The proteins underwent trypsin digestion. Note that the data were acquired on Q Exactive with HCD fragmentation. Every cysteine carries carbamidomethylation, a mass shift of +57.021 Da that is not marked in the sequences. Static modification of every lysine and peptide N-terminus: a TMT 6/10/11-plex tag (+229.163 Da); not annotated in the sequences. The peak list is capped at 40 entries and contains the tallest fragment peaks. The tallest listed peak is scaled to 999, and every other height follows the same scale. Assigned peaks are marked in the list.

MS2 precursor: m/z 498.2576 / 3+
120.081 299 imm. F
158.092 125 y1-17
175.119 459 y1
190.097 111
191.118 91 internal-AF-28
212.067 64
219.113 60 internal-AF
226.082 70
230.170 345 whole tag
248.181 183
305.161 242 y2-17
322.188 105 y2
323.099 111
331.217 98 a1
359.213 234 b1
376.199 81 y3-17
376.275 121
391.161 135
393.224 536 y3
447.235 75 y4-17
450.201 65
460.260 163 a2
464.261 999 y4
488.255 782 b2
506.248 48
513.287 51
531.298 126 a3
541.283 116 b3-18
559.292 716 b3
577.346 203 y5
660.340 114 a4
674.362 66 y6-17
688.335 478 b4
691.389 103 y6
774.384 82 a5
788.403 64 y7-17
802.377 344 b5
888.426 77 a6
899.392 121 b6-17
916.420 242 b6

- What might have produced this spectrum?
  #1 EEAENNLAAFR | 99%